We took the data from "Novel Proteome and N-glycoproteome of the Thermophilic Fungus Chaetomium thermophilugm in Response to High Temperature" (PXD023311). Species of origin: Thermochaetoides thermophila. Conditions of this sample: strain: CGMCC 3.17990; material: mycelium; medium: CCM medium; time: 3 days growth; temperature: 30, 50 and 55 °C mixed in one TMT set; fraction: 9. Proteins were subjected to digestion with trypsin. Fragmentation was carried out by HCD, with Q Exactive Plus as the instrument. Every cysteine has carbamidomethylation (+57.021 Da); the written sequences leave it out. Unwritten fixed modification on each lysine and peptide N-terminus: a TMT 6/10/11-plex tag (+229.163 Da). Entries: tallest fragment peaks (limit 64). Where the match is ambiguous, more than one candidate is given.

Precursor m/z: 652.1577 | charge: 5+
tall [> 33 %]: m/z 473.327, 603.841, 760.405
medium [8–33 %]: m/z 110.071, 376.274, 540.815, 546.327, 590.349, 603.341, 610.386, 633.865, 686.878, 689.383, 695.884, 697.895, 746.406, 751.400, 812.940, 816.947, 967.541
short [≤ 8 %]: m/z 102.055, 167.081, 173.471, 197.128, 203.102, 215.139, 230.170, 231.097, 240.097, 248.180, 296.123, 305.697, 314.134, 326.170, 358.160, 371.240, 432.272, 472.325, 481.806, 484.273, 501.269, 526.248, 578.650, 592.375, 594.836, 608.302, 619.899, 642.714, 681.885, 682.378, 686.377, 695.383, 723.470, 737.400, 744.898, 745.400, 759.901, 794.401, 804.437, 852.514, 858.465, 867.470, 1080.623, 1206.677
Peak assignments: 603.84 = b6^2+, 473.33 = y2, 760.41 = b9^2+, 686.88 = b8-18^2+, 695.88 = b8^2+, 633.87 = y9^2+, 751.40 = b9-18^2+, 540.82 = y7^2+, 610.39 = y3, 689.38 = y10-17^2+, 376.27 = y1, 816.95 = b10^2+, 546.33 = b5^2+, 697.90 = y10^2+, 590.35 = y8^2+, 110.07 = immonium H, 967.54 = y6, 812.94 = y12^2+, 858.47 = b11-18^2+, 1206.68 = b6, 102.06 = immonium E, 230.17 = cleaved tag, 1080.62 = y7, 484.27 = y6^2+, 481.81 = b4^2+, 231.10 = int. TE, 203.10 = int. TE-28, 723.47 = y4, 305.70 = y3^2+, 432.27 = b3^2+, 358.16 = int. EVE, 852.51 = y5, 215.14 = int. IT, 867.47 = b11^2+, 594.84 = b6-18^2+, 592.38 = y3-18, 197.13 = int. IT-18, 314.13 = int. PSE, 296.12 = int. PSE-18
Call: KFEVEDPSEITEQSVLDELHPK (confident)
Modified residues: only the fixed ones; Elemental formula: C137[13C]12H237N30[15N]3O47; Precursor error: +1.2 ppm; Backbone bonds with an ion: 18 of 21; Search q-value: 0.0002; Source protein: Twinfilin (CTHT_0021560, G0S3K3); Protein's organism: Chaetomium thermophilum; Residues whose order the peaks leave open: K1-E3, P7-S8